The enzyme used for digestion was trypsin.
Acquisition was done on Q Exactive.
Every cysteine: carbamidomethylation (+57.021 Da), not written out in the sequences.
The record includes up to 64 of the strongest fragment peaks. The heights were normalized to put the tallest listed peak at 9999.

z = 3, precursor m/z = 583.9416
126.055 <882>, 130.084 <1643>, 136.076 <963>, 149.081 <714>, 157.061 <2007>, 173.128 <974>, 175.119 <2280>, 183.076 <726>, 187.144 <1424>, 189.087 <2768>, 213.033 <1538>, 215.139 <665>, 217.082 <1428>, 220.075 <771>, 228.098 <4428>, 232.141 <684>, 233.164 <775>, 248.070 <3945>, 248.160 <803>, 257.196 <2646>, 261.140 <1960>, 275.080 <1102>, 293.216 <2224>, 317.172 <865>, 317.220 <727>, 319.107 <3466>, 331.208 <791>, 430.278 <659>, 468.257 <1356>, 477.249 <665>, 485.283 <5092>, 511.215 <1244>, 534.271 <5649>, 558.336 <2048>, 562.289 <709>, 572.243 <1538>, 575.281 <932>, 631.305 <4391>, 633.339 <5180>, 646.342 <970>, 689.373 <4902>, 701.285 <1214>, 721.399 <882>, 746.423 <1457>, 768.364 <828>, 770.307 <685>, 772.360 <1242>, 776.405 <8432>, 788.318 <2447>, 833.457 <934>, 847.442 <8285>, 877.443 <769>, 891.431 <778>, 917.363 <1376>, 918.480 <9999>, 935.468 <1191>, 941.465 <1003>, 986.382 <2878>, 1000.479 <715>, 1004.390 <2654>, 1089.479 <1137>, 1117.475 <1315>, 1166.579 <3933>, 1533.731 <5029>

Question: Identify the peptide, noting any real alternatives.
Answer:
- SEGERGGDESLVGCGIK: very high, 99%

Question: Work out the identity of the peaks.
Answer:
| m/z | ion |
|---|---|
| 317.220 | y3 |
| 477.249 | y4 |
| 534.271 | y5 |
| 633.339 | y6 |
| 317.172 | y6^2 |
| 746.423 | y7 |
| 833.457 | y8 |
| 1533.731 | y15 |
| 217.082 | b2 |
| 788.318 | b8 |
| 917.363 | b9 |
| 1004.390 | b10 |
| 1117.475 | b11 |
| 770.307 | b8-H2O |
| 986.382 | b10-H2O |
| 189.087 | a2 |
| 1089.479 | a11 |
| 275.080 | int(GCG) |

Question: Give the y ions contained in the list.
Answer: y3, y4, y5, y6, y7, y8 and y15.

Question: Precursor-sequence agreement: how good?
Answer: The m/z calculates to 583.9406, so the error is +1.7 ppm.

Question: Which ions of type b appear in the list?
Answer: b2, b8, b9, b10 and b11.